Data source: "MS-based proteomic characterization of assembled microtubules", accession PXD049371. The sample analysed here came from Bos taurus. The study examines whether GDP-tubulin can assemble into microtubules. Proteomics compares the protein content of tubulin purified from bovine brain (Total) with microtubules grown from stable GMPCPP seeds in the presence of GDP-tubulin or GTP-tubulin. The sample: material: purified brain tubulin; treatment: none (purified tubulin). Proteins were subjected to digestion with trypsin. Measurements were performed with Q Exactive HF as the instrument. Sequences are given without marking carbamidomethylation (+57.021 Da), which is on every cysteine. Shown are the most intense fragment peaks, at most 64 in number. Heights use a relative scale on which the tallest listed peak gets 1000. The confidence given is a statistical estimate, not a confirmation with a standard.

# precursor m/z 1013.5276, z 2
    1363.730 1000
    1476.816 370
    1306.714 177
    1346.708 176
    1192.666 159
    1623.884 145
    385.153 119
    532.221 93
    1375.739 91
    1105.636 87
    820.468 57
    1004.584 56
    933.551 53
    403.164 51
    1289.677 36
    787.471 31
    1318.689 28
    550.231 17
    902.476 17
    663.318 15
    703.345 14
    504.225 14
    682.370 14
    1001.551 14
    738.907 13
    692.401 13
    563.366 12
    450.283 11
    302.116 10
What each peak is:
  450.283 y(3)
  563.366 y(4)
  692.401 y(5)
  820.468 y(6)
  933.551 y(7)
  1004.584 y(8)
  1105.636 y(9)
  1192.666 y(10)
  1306.714 y(11)
  1363.730 y(12)
  682.370 y(12) 2+
  1476.816 y(13)
  738.907 y(13) 2+
  1623.884 y(14)
  302.116 b(3)
  403.164 b(4)
  550.231 b(5)
  663.318 b(6)
  1289.677 y(11)-NH3
  1346.708 y(12)-NH3
  385.153 b(4)-H2O
  532.221 b(5)-H2O
Rank 1: [+27.9949]-MAATFIGNSTAIQELFKR
Est. probability: 0.80
Other contenders: none
Precursor neutral mass: 2025.041 Da